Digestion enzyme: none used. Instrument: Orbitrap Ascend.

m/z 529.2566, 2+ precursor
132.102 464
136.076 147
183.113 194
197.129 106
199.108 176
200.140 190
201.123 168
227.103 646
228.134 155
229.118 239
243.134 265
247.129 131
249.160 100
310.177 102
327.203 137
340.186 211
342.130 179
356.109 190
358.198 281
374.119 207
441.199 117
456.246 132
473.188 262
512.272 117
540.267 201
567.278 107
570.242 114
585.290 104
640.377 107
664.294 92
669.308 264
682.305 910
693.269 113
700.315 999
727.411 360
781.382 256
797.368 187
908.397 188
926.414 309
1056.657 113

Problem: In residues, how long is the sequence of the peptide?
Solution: It contains 9 residues.

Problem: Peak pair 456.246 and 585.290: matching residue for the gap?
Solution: The spacing of 129.044 matches glutamate (E), whose residue mass is 129.043.

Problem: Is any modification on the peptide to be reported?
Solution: No modification to report.

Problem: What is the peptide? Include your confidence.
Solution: QVVEEDPEL
Probability: 99%
Runners-up: none found

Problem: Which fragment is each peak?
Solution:
132.102	y1 +L
358.198	y3 +PE
228.134	b2 +QV
327.203	b3 +V
456.246	b4 +E
585.290	b5 +E
700.315	b6 +D
797.368	b7 +P
926.414	b8 +E
243.134	y2-18
340.186	y3-18
310.177	b3-17
567.278	b5-18
682.305	b6-18
908.397	b8-18
200.140	a2
199.108	int. PE-28
201.123	int. VE-28
227.103	int. PE
229.118	int. VE
342.130	int. EDP
356.109	int. EED-18
374.119	int. EED
473.188	int. VEED

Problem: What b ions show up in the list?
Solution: b2, b3, b4, b5, b6, b7 and b8.

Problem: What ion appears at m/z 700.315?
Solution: m/z 700.315 is due to b6, that is, the first 6 residues (QVVEED), charge 1+.

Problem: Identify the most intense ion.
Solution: That peak, m/z 700.315, is b6: the first 6 residues (QVVEED), charge 1+.

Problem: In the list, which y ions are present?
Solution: y1 and y3.